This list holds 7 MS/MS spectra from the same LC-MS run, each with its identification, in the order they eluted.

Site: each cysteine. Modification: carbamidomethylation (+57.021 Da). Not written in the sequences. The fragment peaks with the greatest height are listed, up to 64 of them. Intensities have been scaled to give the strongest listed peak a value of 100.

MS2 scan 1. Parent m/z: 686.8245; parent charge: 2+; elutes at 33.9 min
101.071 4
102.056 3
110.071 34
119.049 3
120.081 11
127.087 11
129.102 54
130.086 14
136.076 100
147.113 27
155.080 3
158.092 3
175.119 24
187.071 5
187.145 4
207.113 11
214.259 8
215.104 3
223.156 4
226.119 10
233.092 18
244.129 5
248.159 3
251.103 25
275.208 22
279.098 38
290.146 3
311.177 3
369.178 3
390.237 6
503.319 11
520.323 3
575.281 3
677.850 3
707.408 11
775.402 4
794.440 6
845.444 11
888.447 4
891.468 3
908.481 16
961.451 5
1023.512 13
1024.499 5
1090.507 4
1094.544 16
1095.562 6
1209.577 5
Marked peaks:
imm(Y)	136.076
y(1)-H2O	129.102
b(2)	279.098
y(1)	147.113
a(2)	251.103
y(2)	275.208
y(10)	1094.544
y(8)	908.481
y(1)-NH3	130.086
y(9)	1023.512
y(4)	503.319
y(6)	707.408
imm(F)	120.081
y(3)	390.237
y(7)	794.440
y(11)	1209.577
int. DA	187.071
int. DK	244.129
Candidates, best first:
* YDADNSGFLDKK (prob. 99%)

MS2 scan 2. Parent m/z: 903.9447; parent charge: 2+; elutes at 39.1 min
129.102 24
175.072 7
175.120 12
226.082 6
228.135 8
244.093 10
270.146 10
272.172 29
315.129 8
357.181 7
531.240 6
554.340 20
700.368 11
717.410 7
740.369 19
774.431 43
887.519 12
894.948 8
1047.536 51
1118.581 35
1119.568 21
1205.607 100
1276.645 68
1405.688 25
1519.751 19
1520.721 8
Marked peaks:
y(11)	1205.607
y(12)	1276.645
y(9)	1047.536
y(7)	774.431
y(10)	1118.581
y(2)	272.172
y(13)	1405.688
y(5)	554.340
y(14)	1519.751
y(8)	887.519
y(1)	175.120
y(6)-NH3	700.368
b(3)-H2O	270.146
int. NE	244.093
int. NEA	315.129
prec-H2O++	894.948
int. LN	228.135
b(2)	175.072
y(6)	717.410
b(5)	531.240
int. NE-H2O	226.082
Candidates, best first:
* SSLNEASACIGYGPKPR (prob. 99%)

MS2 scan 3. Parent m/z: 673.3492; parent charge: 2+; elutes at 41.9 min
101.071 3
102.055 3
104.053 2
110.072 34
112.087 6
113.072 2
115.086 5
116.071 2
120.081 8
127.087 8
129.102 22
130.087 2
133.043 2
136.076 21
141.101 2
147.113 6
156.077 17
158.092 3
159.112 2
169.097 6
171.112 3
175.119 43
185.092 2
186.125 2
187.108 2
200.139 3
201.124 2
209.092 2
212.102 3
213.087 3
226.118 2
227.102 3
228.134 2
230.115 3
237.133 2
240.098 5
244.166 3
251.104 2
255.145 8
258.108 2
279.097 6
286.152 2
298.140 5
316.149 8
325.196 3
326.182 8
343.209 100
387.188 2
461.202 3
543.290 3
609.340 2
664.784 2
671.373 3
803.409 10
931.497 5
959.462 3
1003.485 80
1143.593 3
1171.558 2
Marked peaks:
y(3)	343.209
b(9)	1003.485
y(1)	175.119
y(7)	803.409
y(3)-NH3	326.182
b(3)	316.149
imm(F)	120.081
imm(R-NH3)	112.087
int. PA	169.097
b(3)-H2O	298.140
b(5)	543.290
y(3)-H2O	325.196
y(1)-NH3	158.092
int. PTFD	461.202
b(2)-H2O	227.102
int. DP	213.087
a(1)	116.071
int. DP-CO	185.092
b(4)	387.188
int. PA-CO	141.101
Candidates, best first:
* (ac)-TTAARPTFDPAR (prob. 90%)

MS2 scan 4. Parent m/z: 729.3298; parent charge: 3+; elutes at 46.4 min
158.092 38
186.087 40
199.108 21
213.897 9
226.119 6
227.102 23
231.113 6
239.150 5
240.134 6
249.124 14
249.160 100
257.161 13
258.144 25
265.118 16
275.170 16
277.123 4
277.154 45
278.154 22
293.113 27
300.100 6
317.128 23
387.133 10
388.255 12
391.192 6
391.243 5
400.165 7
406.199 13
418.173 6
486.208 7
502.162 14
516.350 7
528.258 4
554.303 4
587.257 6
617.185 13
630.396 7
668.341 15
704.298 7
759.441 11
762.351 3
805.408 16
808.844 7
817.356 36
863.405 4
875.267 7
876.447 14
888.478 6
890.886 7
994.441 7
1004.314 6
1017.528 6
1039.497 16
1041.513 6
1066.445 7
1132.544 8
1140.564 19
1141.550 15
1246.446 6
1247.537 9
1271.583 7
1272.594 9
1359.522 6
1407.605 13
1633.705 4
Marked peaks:
a(2)	249.160
b(2)	277.154
y(13)++	817.356
y(2)-NH3	258.144
y(2)	275.170
int. PECD	502.162
b(3)	406.199
int. PECDD	617.185
y(11)	1407.605
y(2)-H2O	257.161
y(3)	388.255
y(6)	759.441
int. PEC	387.133
y(9)	1132.544
y(5)	630.396
y(11)++	704.298
y(13)-NH3++	808.844
y(4)	516.350
y(14)++	890.886
y(8)	1017.528
y(7)	888.478
y(13)	1633.705
Candidates, best first:
* IYEFPECDDEEENKIQK (prob. 90%)
Apparently also in the isolation window: NAMTYAHNYLMK, charge 2, m/z 728.84; its peaks: b(2) 186.087, y(2) 278.154, b(3) 317.128, b(4) 418.173, y(4) 554.303, y(5) 668.341, y(8) 1039.497, b(9) 1066.445, y(10) 1271.583

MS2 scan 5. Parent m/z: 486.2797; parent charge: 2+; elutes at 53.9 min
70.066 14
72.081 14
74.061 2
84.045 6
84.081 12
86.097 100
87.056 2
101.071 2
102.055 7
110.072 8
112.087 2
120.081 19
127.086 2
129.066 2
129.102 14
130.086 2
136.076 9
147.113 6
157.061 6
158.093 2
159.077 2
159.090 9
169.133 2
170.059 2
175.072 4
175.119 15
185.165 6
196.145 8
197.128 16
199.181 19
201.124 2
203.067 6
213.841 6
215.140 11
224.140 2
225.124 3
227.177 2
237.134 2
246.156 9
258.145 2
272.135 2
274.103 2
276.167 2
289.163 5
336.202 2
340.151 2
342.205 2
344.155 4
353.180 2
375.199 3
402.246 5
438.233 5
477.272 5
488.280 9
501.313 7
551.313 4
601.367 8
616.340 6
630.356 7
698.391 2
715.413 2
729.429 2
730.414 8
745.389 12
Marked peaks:
imm(L/I)	86.097
y(1)	175.119
y(2)	246.156
y(4)	488.280
y(5)	601.367
y(6)	730.414
imm(E)	102.055
imm(E-H2O)	84.045
prec-H2O++	477.272
b(2)-NH3	225.124
y(3)	375.199
imm(R-NH3)	112.087
b(2)-H2O	224.140
y(1)-NH3	158.093
a(1)	101.071
b(3)-H2O	353.180
Candidates, best first:
* QLELLEAR (prob. 98%)

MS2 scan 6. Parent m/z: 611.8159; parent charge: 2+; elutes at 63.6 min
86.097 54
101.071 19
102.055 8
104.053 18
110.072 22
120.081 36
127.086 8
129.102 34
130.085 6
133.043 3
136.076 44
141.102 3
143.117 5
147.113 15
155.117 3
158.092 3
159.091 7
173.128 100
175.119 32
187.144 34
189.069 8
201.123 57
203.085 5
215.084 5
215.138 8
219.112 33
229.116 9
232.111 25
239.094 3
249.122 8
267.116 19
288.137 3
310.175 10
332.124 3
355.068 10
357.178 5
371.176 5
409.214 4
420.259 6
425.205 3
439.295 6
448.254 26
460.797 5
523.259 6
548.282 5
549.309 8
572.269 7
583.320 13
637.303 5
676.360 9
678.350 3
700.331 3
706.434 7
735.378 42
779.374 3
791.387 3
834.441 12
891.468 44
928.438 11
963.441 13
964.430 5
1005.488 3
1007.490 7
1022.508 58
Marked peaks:
a(2)	173.128
y(9)	1022.508
b(2)	201.123
imm(L/I)	86.097
y(8)	891.468
y(6)	735.378
imm(F)	120.081
y(1)	175.119
imm(M)	104.053
y(7)	834.441
int. MG	189.069
y(4)	549.309
imm(E)	102.055
b(4)-H2O	371.176
y(7)-NH3++	409.214
y(1)-NH3	158.092
y(9)-NH3	1005.488
int. VMG	288.137
y(5)	678.350
Candidates, best first:
* TVMGVGENFLR (prob. 99%)

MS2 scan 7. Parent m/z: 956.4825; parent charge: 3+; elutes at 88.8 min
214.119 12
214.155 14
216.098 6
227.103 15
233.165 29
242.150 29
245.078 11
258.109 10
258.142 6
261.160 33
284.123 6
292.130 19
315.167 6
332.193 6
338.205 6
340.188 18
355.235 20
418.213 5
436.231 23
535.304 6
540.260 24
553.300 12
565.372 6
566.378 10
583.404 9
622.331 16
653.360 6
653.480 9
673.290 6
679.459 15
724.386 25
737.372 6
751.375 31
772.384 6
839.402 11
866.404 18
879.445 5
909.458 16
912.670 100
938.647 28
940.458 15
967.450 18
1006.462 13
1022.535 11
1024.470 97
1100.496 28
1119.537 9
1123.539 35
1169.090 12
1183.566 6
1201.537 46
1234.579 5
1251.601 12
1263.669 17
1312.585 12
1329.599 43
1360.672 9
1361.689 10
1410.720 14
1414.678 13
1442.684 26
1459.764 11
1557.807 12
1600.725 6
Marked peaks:
y(10)	1201.537
y(11)	1329.599
y(9)	1100.496
y(12)	1442.684
y(6)	724.386
y(4)	540.260
int. PEL	340.188
y(8)	940.458
b(2)	214.119
b(5)	553.300
y(7)	839.402
int. VFGN	418.213
Candidates, best first:
* VNPELVGSLVFGNVIQTCTDAIYMAR (prob. 90%)

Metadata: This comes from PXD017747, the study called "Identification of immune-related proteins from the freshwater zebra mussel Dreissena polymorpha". The sample derives from Dreissena polymorpha. Peptides were generated by digestion with trypsin. Which instrument? Q Exactive HF.